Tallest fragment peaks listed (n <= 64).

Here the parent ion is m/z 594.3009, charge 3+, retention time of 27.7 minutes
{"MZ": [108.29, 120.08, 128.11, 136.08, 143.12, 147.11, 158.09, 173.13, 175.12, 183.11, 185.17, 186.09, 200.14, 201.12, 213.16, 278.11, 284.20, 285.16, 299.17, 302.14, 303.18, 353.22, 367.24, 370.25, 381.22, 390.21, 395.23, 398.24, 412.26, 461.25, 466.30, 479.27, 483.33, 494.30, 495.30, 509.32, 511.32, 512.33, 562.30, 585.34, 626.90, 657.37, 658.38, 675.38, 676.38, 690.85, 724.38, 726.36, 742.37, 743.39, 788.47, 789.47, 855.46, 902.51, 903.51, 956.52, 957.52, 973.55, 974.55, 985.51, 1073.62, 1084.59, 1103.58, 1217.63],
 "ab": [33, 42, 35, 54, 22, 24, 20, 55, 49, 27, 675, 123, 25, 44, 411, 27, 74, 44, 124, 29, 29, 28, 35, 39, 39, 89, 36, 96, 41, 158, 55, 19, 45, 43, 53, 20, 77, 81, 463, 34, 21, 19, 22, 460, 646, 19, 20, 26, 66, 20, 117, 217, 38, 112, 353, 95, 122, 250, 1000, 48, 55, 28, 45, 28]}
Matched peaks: {"y1 +K": 147.11, "y6": 742.37, "y7 +I": 855.46, "y8 +T": 956.52, "y9 +F": 1103.58, "y10 +N": 1217.63, "y11(2+) +Y": 690.85, "y12(2+) +A": 726.36, "b2 +VT": 201.12, "b2-H2O": 183.11, "a2": 173.13, "imm F": 120.08, "imm Y": 136.08}
Suggested sequence: VTEAYNFTITDHELK
Estimated confidence: probable, 90%
Other contenders: -
PTMs: none; Molecular formula: C80H121N19O27; Monoisotopic mass: 1779.8679 Da; Mass error: +7.3 ppm; Share of listed intensity explained: 8%; Bonds covered: 9 of 14; Measured neutral mass: 1779.881 Da; Order not shown by the fragments: V1-T2, T10-L14

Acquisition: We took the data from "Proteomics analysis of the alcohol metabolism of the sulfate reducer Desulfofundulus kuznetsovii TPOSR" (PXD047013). Source organism: Desulfofundulus sp. TPOSR. Experimental condition: strain: TPOSR (DSM 110707); genome: GCF_011393055.1; material: cells; treatment: lactate (20 mM) as electron donor; time: mid-exponential phase. Peptides were generated by digestion with trypsin. Instrument and fragmentation method: Orbitrap Exploris 480, HCD.